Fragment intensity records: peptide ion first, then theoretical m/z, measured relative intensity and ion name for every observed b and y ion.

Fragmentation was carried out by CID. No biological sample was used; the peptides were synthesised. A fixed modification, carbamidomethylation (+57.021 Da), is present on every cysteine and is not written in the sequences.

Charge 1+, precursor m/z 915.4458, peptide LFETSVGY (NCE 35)
338.171 4 y3
390.202 9 b3
425.203 4 y4
491.250 17 b4
526.251 17 y5
578.282 23 b5
655.293 11 y6
677.350 100 b6
734.372 53 b7
802.362 2 y7

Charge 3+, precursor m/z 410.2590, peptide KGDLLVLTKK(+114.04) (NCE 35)
245.653 10 y3++
264.163 3 b5++
301.151 1 b3
302.195 67 y4++
313.697 20 b6++
351.729 30 y5++
370.239 12 b7++
389.251 18 y2
414.235 15 b4
420.763 9 b8++
490.298 86 y3
527.319 100 b5
550.837 4 y9++
603.382 72 y4
626.387 86 b6
702.451 9 y5
739.471 8 b7

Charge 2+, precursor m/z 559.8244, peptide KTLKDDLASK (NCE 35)
230.150 4 b2
234.145 12 y2
293.682 4 b5++
305.182 6 y3
343.234 6 b3
351.195 2 b6++
388.711 17 y7++
407.737 2 b7++
418.266 49 y4
443.256 10 b8++
445.253 12 y8++
471.329 21 b4
486.772 26 b9++
495.777 100 y9++
533.293 37 y5
586.356 13 b5
648.320 38 y6
701.383 41 b6
776.415 21 y7
814.467 7 b7
885.504 23 b8
889.499 43 y8
972.536 38 b9
990.547 51 y9

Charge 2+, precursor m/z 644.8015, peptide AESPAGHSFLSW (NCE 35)
201.087 6 b2
205.097 23 y1
288.119 9 b3
292.129 66 y2
405.213 7 y3
442.698 1 b9++
456.209 3 b5
499.241 5 b10++
501.246 27 y9++
513.230 2 b6
542.757 34 b11++
544.762 65 y10++
552.282 2 y4
609.283 2 y11++
737.321 3 b8
776.373 2 y6
833.394 8 y7
884.390 25 b9
904.431 3 y8
997.474 100 b10
1001.484 30 y9
1084.506 64 b11
1088.516 17 y10

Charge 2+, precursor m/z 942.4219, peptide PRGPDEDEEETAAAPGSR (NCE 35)
311.183 2 b3
408.235 2 b4
416.225 17 y4
487.262 8 y5
513.212 1 b9++
523.262 68 b5
558.299 7 y6
559.260 1 y11++
628.257 2 b11++
629.337 7 y7
652.305 17 b6
699.294 2 b13++
730.384 29 y8
734.813 2 b14++
738.808 2 y14++
767.332 86 b7
787.334 1 y15++
811.850 4 b16++
815.845 10 y16++
855.366 2 b17++
859.427 23 y9
893.896 10 y17++
896.374 30 b8
988.469 25 y10
1025.417 17 b9
1117.512 97 y11
1154.460 22 b10
1232.539 27 y12
1255.507 2 b11
1326.544 5 b12
1361.582 100 y13
1397.582 14 b13
1468.619 41 b14
1476.609 2 y14
1573.661 9 y15
1622.693 1 b16
1630.683 35 y16
1709.725 4 b17

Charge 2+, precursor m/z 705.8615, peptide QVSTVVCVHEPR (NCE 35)
272.172 82 y2
401.214 36 y3
498.258 27 y8++
538.273 55 y4
548.782 9 y9++
592.298 64 y10++
637.342 27 y5
641.832 18 y11++
797.372 91 y6
896.441 100 y7
995.509 27 y8
1010.509 27 b9
1096.557 18 y9
1139.551 55 b10
1183.589 55 y10

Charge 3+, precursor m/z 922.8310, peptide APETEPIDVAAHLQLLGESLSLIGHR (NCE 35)
312.178 1 y2
369.199 5 y3
482.283 3 y4
528.230 10 b5
595.367 2 y5
682.399 7 y6
736.873 1 b14++
738.367 2 b7
768.449 1 y14++
793.415 3 b15++
795.484 3 y7
836.978 2 y15++
849.957 3 b16++
853.394 3 b8
872.497 3 y16++
878.467 2 b17++
882.516 6 y8
908.015 7 y17++
957.550 8 y18++
986.505 2 b19++
1011.558 4 y9
1015.063 6 y19++
1068.580 15 y10
1071.605 3 y20++
1120.131 100 y21++
1181.664 5 y11
1184.653 10 y22++
1199.647 3 b23++
1231.595 2 b12
1235.177 15 y23++
1294.748 2 y12
1296.687 4 b25++
1299.698 7 y24++
1422.806 2 y13

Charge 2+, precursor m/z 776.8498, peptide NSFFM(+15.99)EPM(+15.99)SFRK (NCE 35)
349.151 60 b3
537.314 20 y4
602.778 60 y9++
676.312 100 y10++
719.828 60 y11++
781.403 60 y6
910.445 80 y7
1057.480 60 y8
1204.549 40 y9

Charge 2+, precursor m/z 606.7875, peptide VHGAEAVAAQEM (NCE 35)
237.135 2 b2
279.101 14 y2
294.156 1 b3
332.674 2 b7++
365.193 2 b4
368.193 5 b8++
403.711 16 b9++
407.159 16 y3
467.741 17 b10++
478.197 18 y4
494.236 8 b5
532.262 100 b11++
549.234 65 y5
557.253 3 y11++
565.273 18 b6
648.302 10 y6
664.341 87 b7
719.339 5 y7
735.378 50 b8
806.416 60 b9
848.382 1 y8
934.474 74 b10
1063.517 11 b11